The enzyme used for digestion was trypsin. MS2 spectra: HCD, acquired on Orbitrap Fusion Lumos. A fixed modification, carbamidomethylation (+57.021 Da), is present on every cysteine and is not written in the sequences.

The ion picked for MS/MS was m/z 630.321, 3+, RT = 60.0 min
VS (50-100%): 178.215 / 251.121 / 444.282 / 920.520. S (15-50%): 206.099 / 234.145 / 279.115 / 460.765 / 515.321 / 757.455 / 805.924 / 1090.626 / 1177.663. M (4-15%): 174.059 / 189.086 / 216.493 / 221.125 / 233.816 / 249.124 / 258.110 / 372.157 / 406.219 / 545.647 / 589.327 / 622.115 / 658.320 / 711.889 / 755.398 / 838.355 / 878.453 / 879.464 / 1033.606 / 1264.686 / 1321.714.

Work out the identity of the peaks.
189.086 → internal-TS
234.145 → y2
249.124 → internal-FT
251.121 → a2
279.115 → b2
444.282 → y4
460.765 → y7++
515.321 → y5
589.327 → y10++
711.889 → y13++
755.398 → y14++
757.455 → y6
805.924 → y15++
879.464 → y16++
920.520 → y7
1033.606 → y8
1090.626 → y9
1177.663 → y10
1264.686 → y11
1321.714 → y12

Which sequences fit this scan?
1. MFTSTGSSGLYK[GG]APLSK, secure

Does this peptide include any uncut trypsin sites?
Missed sites: 0.

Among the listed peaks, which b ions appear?
b2.

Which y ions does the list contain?
y2, y4, y5, y6, y7, y8, y9, y10, y11, y12, y13, y14, y15 and y16.